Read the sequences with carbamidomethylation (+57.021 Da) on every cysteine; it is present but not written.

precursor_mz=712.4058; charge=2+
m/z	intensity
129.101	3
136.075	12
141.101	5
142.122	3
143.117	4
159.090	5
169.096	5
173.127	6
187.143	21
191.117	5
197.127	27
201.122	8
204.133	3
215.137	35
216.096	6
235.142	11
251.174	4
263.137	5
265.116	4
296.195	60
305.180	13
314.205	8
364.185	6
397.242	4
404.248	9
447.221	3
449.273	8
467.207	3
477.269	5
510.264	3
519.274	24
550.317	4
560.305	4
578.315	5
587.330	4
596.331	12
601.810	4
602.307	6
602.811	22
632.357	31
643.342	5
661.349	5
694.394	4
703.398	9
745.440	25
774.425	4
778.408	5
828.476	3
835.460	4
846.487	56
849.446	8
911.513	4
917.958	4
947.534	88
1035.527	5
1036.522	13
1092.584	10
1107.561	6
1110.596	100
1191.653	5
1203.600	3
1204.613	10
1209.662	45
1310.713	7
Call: unassigned
Measured neutral mass: 1422.797 Da

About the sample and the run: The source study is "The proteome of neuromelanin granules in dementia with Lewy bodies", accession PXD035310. Species sampled: Homo sapiens. Protein cleavage by trypsin. Note that the data were acquired on Orbitrap Fusion Lumos with HCD fragmentation.